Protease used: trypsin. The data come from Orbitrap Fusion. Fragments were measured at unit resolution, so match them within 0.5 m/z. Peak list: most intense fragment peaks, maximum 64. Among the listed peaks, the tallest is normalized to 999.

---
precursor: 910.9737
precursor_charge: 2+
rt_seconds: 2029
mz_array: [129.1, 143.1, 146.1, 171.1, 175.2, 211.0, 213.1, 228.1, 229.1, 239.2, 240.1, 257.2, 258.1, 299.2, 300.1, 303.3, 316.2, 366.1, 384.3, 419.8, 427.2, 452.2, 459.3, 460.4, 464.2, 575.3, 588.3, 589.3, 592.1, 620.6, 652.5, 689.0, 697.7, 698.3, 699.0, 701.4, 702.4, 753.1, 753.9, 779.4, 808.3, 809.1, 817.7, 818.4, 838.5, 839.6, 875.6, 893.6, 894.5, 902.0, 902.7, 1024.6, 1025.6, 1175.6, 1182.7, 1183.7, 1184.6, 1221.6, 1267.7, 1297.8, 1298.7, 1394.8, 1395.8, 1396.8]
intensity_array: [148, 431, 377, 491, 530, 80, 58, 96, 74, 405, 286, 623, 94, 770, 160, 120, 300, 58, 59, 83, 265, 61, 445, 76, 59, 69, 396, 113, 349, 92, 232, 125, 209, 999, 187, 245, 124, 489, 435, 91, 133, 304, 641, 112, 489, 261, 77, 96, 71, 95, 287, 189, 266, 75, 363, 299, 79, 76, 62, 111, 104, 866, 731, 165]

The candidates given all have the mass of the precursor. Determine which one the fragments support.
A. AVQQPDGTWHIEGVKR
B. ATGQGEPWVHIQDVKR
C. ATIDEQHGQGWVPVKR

Candidate A.

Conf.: confident
Peak labels: 175.2 -> y1, 303.3 -> y2, 459.3 -> y4, 588.3 -> y5, 701.4 -> y6, 838.5 -> y7, 1024.6 -> y8, 1182.7 -> y10, 592.1 -> y10^2, 1297.8 -> y11, 1394.8 -> y12, 698.3 -> y12^2, 875.6 -> y15^2, 171.1 -> b2, 299.2 -> b3, 427.2 -> b4, 384.3 -> y3-H2O, 689.0 -> y12-H2O^2, 779.4 -> b8-H2O, 143.1 -> a2, 902.0 -> prec-H2O^2, 460.4 -> y4 13C, 589.3 -> y5 13C, 702.4 -> y6 13C, 839.6 -> y7 13C, 1183.7 -> y10 13C, 1298.7 -> y11 13C, 1395.8 -> y12 13C